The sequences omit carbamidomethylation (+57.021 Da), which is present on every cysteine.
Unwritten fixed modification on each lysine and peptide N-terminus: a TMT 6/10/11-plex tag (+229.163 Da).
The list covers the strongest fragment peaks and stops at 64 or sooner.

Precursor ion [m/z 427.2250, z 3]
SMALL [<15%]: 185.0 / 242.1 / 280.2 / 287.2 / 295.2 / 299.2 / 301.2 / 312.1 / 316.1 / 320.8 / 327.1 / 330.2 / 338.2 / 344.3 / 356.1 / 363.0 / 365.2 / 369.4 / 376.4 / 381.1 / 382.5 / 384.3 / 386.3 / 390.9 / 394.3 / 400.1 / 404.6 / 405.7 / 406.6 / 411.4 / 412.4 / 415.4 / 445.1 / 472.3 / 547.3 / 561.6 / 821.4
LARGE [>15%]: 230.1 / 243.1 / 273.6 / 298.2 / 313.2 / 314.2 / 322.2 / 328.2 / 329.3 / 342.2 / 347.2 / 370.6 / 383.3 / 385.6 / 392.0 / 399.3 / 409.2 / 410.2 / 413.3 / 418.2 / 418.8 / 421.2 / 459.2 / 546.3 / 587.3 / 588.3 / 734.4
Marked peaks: 322.2 = y2, 459.2 = y3, 230.1 = y3^2+, 546.3 = y4, 273.6 = y4^2+, 347.2 = y5^2+, 404.6 = y6^2+, 472.3 = b2, 587.3 = b3, 734.4 = b4, 821.4 = b5, 421.2 = prec-18^3+, 547.3 = y4 M+1, 588.3 = b3 M+1
Ranking:
#1 ELDFSHFR (highly likely, 95%)
Mods: only the fixed ones; Precursor mass error: -2.2 ppm; Bonds covered: 5 of 7; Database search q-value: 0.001; Source protein: Toll-like receptor 2 (TLR2, O60603); Observed mass: 1278.653 Da

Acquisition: Organism: Homo sapiens. Conditions of this sample: fraction: 5. The peptides result from digestion with trypsin. Spectra were recorded on Orbitrap Fusion Lumos using CID fragmentation. Fragment masses are of low resolution, good to about 0.5 m/z.